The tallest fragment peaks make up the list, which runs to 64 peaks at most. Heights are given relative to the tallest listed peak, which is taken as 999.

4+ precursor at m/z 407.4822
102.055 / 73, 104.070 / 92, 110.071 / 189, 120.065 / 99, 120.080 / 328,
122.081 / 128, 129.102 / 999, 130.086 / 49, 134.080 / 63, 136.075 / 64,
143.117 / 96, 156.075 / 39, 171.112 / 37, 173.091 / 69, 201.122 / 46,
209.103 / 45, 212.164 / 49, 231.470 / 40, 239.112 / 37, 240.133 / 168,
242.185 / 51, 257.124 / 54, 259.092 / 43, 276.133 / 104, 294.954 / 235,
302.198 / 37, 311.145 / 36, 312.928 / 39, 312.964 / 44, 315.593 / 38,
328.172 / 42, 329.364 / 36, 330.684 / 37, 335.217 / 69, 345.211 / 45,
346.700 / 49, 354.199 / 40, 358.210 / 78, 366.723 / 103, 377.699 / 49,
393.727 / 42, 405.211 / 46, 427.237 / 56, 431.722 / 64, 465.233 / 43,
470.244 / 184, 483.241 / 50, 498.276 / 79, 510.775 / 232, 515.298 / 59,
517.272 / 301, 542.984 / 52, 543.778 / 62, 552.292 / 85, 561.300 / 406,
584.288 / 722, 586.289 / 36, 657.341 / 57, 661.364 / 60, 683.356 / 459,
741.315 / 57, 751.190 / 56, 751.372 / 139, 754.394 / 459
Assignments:
  120.065 y1
  257.124 y2
  470.244 y4
  584.288 y5
  683.356 y6
  754.394 y7
  377.699 y7 2+
  427.237 y8 2+
  242.185 b2
  102.055 y1-H2O
  239.112 y2-H2O
  354.199 b3-NH3
  328.172 int NGR
  405.211 int EKF
  465.233 int NGRH
  110.071 imm. H
  120.080 imm. F
Proposed peptide: LKEKFQVAVNGRHT
Estimated probability: 0.99
Other contenders: none in contention
PTMs: none
Formula: C72H119N23O20
Precursor error: -0.3 ppm
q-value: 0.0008
From protein: Galectin (LGALS8, A0A3Q1M2G9)
Protein positions: 109-122
Neutral mass: 1625.900 Da
Order not shown by the fragments: L1-K2, E3-Q6, G11-R12

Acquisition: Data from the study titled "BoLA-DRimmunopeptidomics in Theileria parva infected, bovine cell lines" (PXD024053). The sample under study is from Bos taurus. Immunopeptidomics of Theileria parva-infected bovine lymphocyte cell lines with defined BoLA genotypes, to identify parasite peptides presented by BoLA-I and BoLA-DR as candidate T-cell antigens. These runs hold BoLA-DR (ILA-21) eluted peptides from individual cell lines, split into pooled odd and even HPLC fractions. Peptides analyzed as is, no protease digest.